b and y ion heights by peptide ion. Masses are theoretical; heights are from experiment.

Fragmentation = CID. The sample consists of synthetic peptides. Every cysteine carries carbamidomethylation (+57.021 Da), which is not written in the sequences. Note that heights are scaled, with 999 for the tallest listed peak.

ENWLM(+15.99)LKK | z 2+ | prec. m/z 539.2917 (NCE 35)
```
244.09	232 b2
275.21	194 y2
324.71	14 y5(2+)
388.29	290 y3
417.75	308 y6(2+)
430.17	233 b3
466.24	79 b7(2+)
474.77	999 y7(2+)
535.33	52 y4
543.26	17 b4
648.41	736 y5
690.29	139 b5
803.38	223 b6
834.49	876 y6
931.47	334 b7
948.53	14 y7
```

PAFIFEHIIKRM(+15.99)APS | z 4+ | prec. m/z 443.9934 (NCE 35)
```
169.10	198 b2
203.10	64 y2
235.80	3 y6(3+)
273.49	3 y7(3+)
274.14	142 y3
289.14	6 y5(2+)
311.18	13 y8(3+)
316.17	66 b3
353.19	24 y6(2+)
356.87	307 y9(3+)
399.57	34 b10(3+)
409.73	150 y7(2+)
421.18	14 y4
421.71	125 b7(2+)
429.25	265 b4
448.91	17 y11(3+)
466.27	138 y8(2+)
486.60	167 y12(3+)
500.61	48 b12(3+)
524.29	39 b13(3+)
534.80	224 b9(2+)
534.80	224 y9(2+)
535.63	360 y13(3+)
559.30	322 y14(3+)
576.32	60 b5
577.28	46 y5
599.32	216 y10(2+)
672.86	999 y11(2+)
705.36	69 b6
705.37	69 y6
729.40	430 y12(2+)
750.41	4 b12(2+)
785.93	4 b13(2+)
802.93	24 y13(2+)
818.46	17 y7
842.42	16 b7
931.54	6 y8
955.50	1 b8
1068.59	1 b9
1068.60	1 y9
```

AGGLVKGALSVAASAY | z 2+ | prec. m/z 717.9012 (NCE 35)
```
253.12	39 y2
299.17	19 b4
340.15	69 y3
384.24	2 b9(2+)
398.24	69 b5
411.19	64 y4
427.76	4 b10(2+)
477.29	36 b11(2+)
482.22	129 y5
512.81	189 b12(2+)
519.28	5 y11(2+)
526.33	96 b6
548.33	240 b13(2+)
568.82	103 y12(2+)
581.29	44 y6
583.36	999 b7
591.85	173 b14(2+)
625.36	18 y13(2+)
627.36	243 b15(2+)
653.87	5 y14(2+)
654.39	72 b8
668.33	103 y7
682.38	15 y15(2+)
767.48	213 b9
781.41	40 y8
852.45	9 y9
854.51	68 b10
909.47	41 y10
953.58	313 b11
1024.61	206 b12
1037.56	40 y11
1095.65	259 b13
1136.63	23 y12
1182.68	81 b14
1249.72	1 y13
1253.72	11 b15
1306.74	1 y14
```

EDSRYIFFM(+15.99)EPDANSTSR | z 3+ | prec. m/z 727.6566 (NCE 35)
```
245.08	6 b2
262.15	14 y2
318.16	1 y6(2+)
326.14	3 b5(2+)
332.11	3 b3
363.20	28 y3
375.67	7 y7(2+)
424.20	681 y8(2+)
450.23	96 y4
456.22	19 b7(2+)
488.72	44 y9(2+)
529.75	63 b8(2+)
562.24	143 y10(2+)
564.27	123 y5
635.31	316 y6
635.77	316 y11(2+)
651.27	26 b5
667.79	507 b10(2+)
709.31	369 y12(2+)
716.32	115 b11(2+)
750.34	96 y7
764.36	242 b6
773.83	20 b12(2+)
809.35	71 b13(2+)
847.38	999 y14(2+)
847.39	999 y8
866.37	47 b14(2+)
909.89	16 b15(2+)
911.43	270 b7
925.43	13 y15(2+)
960.41	33 b16(2+)
968.95	26 y16(2+)
976.43	261 y9
1003.93	11 b17(2+)
1026.46	6 y17(2+)
1058.49	165 b8
1123.47	86 y10
1205.53	53 b9
1270.54	13 y11
1334.57	142 b10
1417.61	3 y12
1530.69	1 y13
1546.65	1 b12
```

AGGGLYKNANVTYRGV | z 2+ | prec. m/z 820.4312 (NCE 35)
```
243.11	9 b4
331.21	39 y3
356.19	65 b5
381.20	1 b8(2+)
440.24	1 y8(2+)
473.74	17 b10(2+)
494.27	94 y4
497.26	1 y9(2+)
519.26	100 b6
523.27	4 b11(2+)
561.31	63 y10(2+)
573.80	12 b12(2+)
595.32	324 y5
642.84	152 y11(2+)
647.35	63 b7
655.33	7 b13(2+)
694.39	126 y6
699.38	29 y12(2+)
727.89	71 y13(2+)
733.38	229 b14(2+)
756.40	165 y14(2+)
761.39	112 b8
761.89	112 b15(2+)
784.91	82 y15(2+)
808.43	111 y7
832.43	41 b9
879.47	367 y8
946.47	47 b10
993.51	999 y9
1045.54	112 b11
1121.61	534 y10
1146.59	45 b12
1284.67	256 y11
1309.65	22 b13
1397.75	10 y12
1454.78	1 y13
1465.75	1 b14
1511.80	1 y14
1568.82	1 y15
```

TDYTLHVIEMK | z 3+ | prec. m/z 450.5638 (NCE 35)
```
147.11	3 y1
204.10	1 y3(2+)
217.08	100 b2
278.15	73 y2
310.18	3 y5(2+)
366.17	11 b6(2+)
378.71	25 y6(2+)
380.15	9 b3
407.20	8 y3
415.71	7 b7(2+)
435.25	45 y7(2+)
472.25	5 b8(2+)
481.19	4 b4
485.77	55 y8(2+)
520.28	17 y4
536.77	22 b9(2+)
567.30	999 y9(2+)
594.28	2 b5
602.29	2 b10(2+)
619.35	20 y5
624.82	188 y10(2+)
731.34	3 b6
756.41	11 y6
830.40	3 b7
869.49	7 y7
943.49	2 b8
970.54	1 y8
1072.53	1 b9
```

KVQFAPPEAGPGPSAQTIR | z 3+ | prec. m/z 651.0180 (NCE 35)
```
195.13	4 y3(2+)
228.17	16 b2
252.15	4 b4(2+)
259.16	2 y4(2+)
287.67	5 b5(2+)
288.20	12 y2
336.20	7 b6(2+)
338.19	11 y6(2+)
356.23	13 b3
384.72	15 b7(2+)
386.72	175 y7(2+)
389.25	33 y3
415.23	22 y8(2+)
449.25	31 b8(2+)
463.76	999 y9(2+)
484.76	71 b9(2+)
492.27	339 y10(2+)
503.30	45 b4
513.27	329 b10(2+)
517.31	43 y4
527.79	211 y11(2+)
561.80	55 b11(2+)
574.33	447 b5
588.35	110 y5
590.31	338 b12(2+)
592.31	32 y12(2+)
638.84	342 b13(2+)
640.83	63 y13(2+)
671.39	39 b6
675.38	43 y6
682.35	39 b14(2+)
689.36	854 y14(2+)
717.87	34 b15(2+)
724.88	70 y15(2+)
768.44	18 b7
772.43	338 y7
781.90	68 b16(2+)
798.41	49 y16(2+)
829.45	77 y8
832.43	54 b17(2+)
897.48	107 b8
926.51	212 y9
968.52	148 b9
983.53	48 y10
1025.54	326 b10
1054.56	28 y11
1179.62	41 b12
1183.61	4 y12
1363.70	1 b14
1377.71	3 y14
```

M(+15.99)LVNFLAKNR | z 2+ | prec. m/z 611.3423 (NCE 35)
```
175.12	11 y1
261.13	214 b2
289.16	160 y2
301.19	5 y5(2+)
360.20	381 b3
417.26	216 y3
431.75	115 y7(2+)
467.26	3 b8(2+)
474.24	64 b4
481.28	444 y8(2+)
488.29	454 y4
524.29	11 b9(2+)
537.82	72 y9(2+)
601.38	418 y5
621.31	75 b5
734.39	57 b6
748.45	356 y6
805.43	56 b7
862.49	999 y7
933.52	22 b8
961.56	422 y8
1047.57	33 b9
1074.64	25 y9
```

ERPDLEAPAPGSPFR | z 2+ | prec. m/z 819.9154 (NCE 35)
```
286.15	94 b2
322.19	8 y2
366.20	4 y7(2+)
383.20	32 b3
406.20	9 b7(2+)
419.24	38 y3
450.24	10 y9(2+)
490.25	18 b9(2+)
498.23	587 b4
506.27	17 y4
563.29	32 y5
567.28	8 b11(2+)
571.30	10 y11(2+)
610.80	5 b12(2+)
611.31	109 b5
659.33	27 b13(2+)
660.35	156 y6
677.34	30 y13(2+)
731.38	30 y7
732.86	38 b14(2+)
740.36	290 b6
755.39	818 y14(2+)
811.39	836 b7
828.44	301 y8
899.47	593 y9
908.45	23 b8
979.48	159 b9
1028.52	193 y10
1076.54	24 b10
1133.56	47 b11
1141.60	999 y11
1220.59	87 b12
1256.63	41 y12
1317.64	5 b13
1353.68	484 y13
1464.71	82 b14
```

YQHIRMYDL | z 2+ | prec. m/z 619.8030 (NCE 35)
```
247.13	65 y2
292.13	199 b2
349.69	25 b5(2+)
405.71	2 y6(2+)
410.19	60 y3
415.21	64 b6(2+)
429.19	219 b3
474.24	958 y7(2+)
496.74	440 b7(2+)
538.27	31 y8(2+)
541.23	47 y4
542.27	138 b4
554.26	999 b8(2+)
697.33	348 y5
698.37	209 b5
810.42	293 y6
829.41	115 b6
947.48	693 y7
992.48	100 b7
1075.54	7 y8
1107.50	24 b8
```

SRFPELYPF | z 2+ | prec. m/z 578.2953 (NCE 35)
```
166.09	4 y1
244.14	7 b2
263.14	717 y2
309.16	1 b5(2+)
365.70	1 b6(2+)
391.21	15 b3
426.20	132 y3
447.23	22 b7(2+)
488.26	6 b4
495.76	165 b8(2+)
539.29	3 y4
617.30	11 b5
668.33	2 y5
730.39	135 b6
765.38	11 y6
893.45	999 b7
912.45	13 y7
990.50	5 b8
```

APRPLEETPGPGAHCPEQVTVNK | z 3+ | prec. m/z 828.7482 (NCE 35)
```
261.16	115 y2
268.17	12 b5(2+)
325.20	69 b3
360.22	87 y3
397.21	27 b7(2+)
409.22	39 y7(2+)
422.25	79 b4
447.74	44 b8(2+)
461.27	201 y4
496.26	29 b9(2+)
524.77	61 b10(2+)
535.34	52 b5
560.34	88 y5
573.30	17 b11(2+)
601.81	165 b12(2+)
637.33	179 b13(2+)
641.81	73 y11(2+)
664.38	230 b6
688.40	160 y6
705.86	674 b14(2+)
718.85	399 y13(2+)
747.36	138 y14(2+)
785.88	673 b15(2+)
793.42	661 b7
795.89	635 y15(2+)
817.44	284 y7
834.40	23 b16(2+)
846.41	339 y16(2+)
894.47	698 b8
898.92	257 b17(2+)
914.49	999 y8
962.95	315 b18(2+)
975.45	139 y18(2+)
991.52	84 b9
1012.49	737 b19(2+)
1048.54	311 b10
1063.01	357 b20(2+)
1074.52	533 y9
1080.52	284 y20(2+)
1112.54	778 b21(2+)
1145.59	34 b11
1158.57	28 y21(2+)
1169.57	622 b22(2+)
1202.62	55 b12
1207.10	12 y22(2+)
1211.58	198 y10
1273.65	311 b13
1282.62	70 y11
1339.64	50 y12
1410.71	102 b14
1436.70	26 y13
1493.72	27 y14
1570.74	47 b15
1590.77	39 y15
```

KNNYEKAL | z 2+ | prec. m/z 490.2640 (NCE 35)
```
203.14	143 y2
243.15	45 b2
312.17	28 y5(2+)
325.15	23 b5(2+)
331.23	130 y3
357.19	57 b3
389.20	88 b6(2+)
424.72	999 b7(2+)
426.22	321 y7(2+)
460.28	255 y4
520.25	77 b4
623.34	99 y5
649.29	244 b5
737.38	123 y6
777.39	405 b6
848.43	43 b7
851.43	384 y7
```

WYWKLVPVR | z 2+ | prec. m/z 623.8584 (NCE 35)
```
175.12	6 y1
274.19	6 y2
292.20	2 y5(2+)
350.15	227 b2
356.25	23 y6(2+)
371.24	385 y3
389.21	3 b5(2+)
449.29	368 y7(2+)
470.31	535 y4
487.27	9 b7(2+)
530.82	184 y8(2+)
536.23	166 b3
583.39	999 y5
664.32	62 b4
711.49	568 y6
777.41	164 b5
876.48	203 b6
897.57	693 y7
973.53	7 b7
1060.63	35 y8
1072.60	62 b8
```